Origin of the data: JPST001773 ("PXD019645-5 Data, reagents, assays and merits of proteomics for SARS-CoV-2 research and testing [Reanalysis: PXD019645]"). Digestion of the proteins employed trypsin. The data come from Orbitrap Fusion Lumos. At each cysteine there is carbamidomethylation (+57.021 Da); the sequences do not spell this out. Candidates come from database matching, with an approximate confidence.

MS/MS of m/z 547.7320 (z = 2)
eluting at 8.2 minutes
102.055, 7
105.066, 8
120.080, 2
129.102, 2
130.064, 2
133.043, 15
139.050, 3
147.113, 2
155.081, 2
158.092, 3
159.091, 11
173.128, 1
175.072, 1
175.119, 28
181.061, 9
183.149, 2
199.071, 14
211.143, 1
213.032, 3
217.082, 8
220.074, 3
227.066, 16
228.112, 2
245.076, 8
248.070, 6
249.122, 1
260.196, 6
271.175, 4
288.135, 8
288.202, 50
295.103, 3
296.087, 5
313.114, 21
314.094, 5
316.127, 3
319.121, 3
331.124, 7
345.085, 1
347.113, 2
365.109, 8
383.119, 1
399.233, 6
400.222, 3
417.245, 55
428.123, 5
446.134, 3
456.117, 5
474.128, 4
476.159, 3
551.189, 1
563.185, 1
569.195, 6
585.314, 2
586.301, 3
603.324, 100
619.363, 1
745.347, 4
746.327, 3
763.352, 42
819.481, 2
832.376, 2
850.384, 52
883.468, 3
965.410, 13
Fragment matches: 175.119 y1 +R; 288.202 y2 +L; 417.245 y3 +E; 603.324 y4 +W; 763.352 y5 +C; 850.384 y6 +S; 965.410 y7 +D; 245.076 b2 +ED; 158.092 y1-NH3; 271.175 y2-NH3; 399.233 y3-H2O; 400.222 y3-NH3; 585.314 y4-H2O; 586.301 y4-NH3; 745.347 y5-H2O; 746.327 y5-NH3; 832.376 y6-H2O; 227.066 b2-H2O; 314.094 b3-H2O; 474.128 b4-H2O; 102.055 a1; 217.082 a2; 220.074 int. SC-CO; 248.070 int. SC; 288.135 int. WE-CO; 316.127 int. WE; 476.159 int. CWE; 133.043 imm. C(cam); 159.091 imm. W
Peptide matches:
* EDSCWELR, probability 99%
Elemental formula: C45H67N13O17S
Monoisotopic mass: 1093.4499 Da
Error: -0.4 ppm